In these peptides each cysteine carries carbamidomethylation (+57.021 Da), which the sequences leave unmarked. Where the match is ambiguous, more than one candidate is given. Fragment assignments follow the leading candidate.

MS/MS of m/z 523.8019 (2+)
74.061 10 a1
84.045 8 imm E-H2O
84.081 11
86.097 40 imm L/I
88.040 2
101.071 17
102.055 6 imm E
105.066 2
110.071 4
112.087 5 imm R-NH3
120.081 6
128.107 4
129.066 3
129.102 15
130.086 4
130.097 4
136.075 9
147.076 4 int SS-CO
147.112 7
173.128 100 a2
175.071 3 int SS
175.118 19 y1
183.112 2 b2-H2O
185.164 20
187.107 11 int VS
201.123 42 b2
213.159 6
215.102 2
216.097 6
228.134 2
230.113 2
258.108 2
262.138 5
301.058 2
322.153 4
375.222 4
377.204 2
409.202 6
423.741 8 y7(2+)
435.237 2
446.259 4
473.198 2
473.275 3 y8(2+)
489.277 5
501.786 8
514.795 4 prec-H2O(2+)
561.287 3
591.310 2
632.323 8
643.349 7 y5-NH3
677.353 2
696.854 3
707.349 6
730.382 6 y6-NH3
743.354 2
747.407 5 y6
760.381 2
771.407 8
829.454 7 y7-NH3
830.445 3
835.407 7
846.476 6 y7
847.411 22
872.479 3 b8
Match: TVVSSEIRR
Estimated confidence: firm, 98%
Share of listed intensity explained: 55%; Backbone bonds with an ion: 4 of 8; Species: Sparus aurata; Neutral mass: 1045.589 Da

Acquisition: The sample is from Sparus aurata. Conditions of this sample: material: skin mucus; treatment: repeated net-handling. Digestion: trypsin. Spectrometer: Q Exactive.